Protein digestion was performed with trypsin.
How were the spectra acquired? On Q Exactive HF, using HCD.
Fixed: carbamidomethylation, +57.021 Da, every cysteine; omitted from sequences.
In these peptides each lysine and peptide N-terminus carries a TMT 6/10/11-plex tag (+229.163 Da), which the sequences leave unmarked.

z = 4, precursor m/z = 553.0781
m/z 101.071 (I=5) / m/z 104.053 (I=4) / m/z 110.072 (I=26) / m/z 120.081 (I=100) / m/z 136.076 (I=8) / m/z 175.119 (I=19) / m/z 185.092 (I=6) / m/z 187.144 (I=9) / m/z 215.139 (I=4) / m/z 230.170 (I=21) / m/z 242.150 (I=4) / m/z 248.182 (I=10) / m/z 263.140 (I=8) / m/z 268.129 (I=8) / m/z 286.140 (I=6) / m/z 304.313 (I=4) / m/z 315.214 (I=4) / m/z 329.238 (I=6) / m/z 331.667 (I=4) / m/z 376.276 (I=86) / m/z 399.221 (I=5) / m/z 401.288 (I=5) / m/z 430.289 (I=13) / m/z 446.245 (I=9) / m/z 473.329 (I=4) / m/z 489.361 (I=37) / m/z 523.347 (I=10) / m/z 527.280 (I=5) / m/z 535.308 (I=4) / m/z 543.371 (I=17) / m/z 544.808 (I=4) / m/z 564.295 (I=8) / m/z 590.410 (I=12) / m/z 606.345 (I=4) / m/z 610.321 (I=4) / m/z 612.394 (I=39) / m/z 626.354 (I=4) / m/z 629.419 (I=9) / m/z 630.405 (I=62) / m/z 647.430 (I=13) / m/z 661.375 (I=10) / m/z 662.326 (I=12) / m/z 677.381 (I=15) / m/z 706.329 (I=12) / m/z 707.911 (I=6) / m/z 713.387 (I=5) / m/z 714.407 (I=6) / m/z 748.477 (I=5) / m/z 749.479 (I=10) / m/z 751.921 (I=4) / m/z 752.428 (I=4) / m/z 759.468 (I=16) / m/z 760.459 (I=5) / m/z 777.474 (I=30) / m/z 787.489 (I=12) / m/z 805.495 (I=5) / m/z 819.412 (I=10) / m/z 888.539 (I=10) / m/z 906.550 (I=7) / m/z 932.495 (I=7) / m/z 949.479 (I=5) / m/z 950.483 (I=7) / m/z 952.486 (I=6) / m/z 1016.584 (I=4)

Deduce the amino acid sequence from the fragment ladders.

The precursor's neutral mass is 2208.283 Da, given m/z 553.0781 and charge 4+.

The y ions, taken from the C-terminus, build up from water plus a proton (19.018):
y1 376.276: +357.258 = K(+229.16)
y2 489.361: +113.085 = L/I
y3 590.410: +101.049 = T
y4 647.430: +57.020 = G
y5 748.477: +101.047 = T
y6 805.495: +57.018 = G
y7 906.550: +101.055 = T
Gap between the last y ion and the whole peptide (MH+): 1302.74 = an unread stretch

b ladder from the N-terminus, baseline proton = 1.007:
b1 329.238: +328.231 = V with the terminal +229.16
b2 430.289: +101.051 = T
b3 543.371: +113.082 = L/I
b4 630.405: +87.034 = S
b5 777.474: +147.069 = F

Joining the ladders at b 777.474 and y 906.550: 526.27 = an unread stretch

That gives VTLSF[gap 526.27]TGTGTLK; these steps do not settle the rest. Leu and Ile weigh the same, so both are written L.

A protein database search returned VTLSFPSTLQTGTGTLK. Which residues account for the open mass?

Gap 526.27 -> PSTLQ (526.275)
The peptide's calculated mass is 2208.277 Da.

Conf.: 99%
Ion assignments: y1 (376.276) | y2 (489.361) | y3 (590.410) | y4 (647.430) | y5 (748.477) | y6 (805.495) | y7 (906.550) | b1 (329.238) | b2 (430.289) | b3 (543.371) | b4 (630.405) | b5 (777.474) | y4-H2O (629.419) | y4-H2O++ (315.214) | y6-H2O (787.489) | y7-H2O (888.539) | y8-H2O (1016.584) | y12-H2O++ (707.911) | b4-H2O (612.394) | b5-H2O (759.468) | a5 (749.479) | internal-PS (185.092) | internal-TL-CO (187.144) | internal-TL (215.139) | internal-LQ (242.150) | internal-PST-H2O (268.129) | internal-PST (286.140) | internal-PSTLQ (527.280) | Imm-Q (101.071) | Imm-F (120.081) | tag ion (230.170)
Another precursor seems to contribute: TDMELLR/2 at m/z 553.81, with y1 (175.119) | y3 (401.288) | b2 (446.245) | y5 (661.375) | b4 (706.329) | b5 (819.412) | b6 (932.495)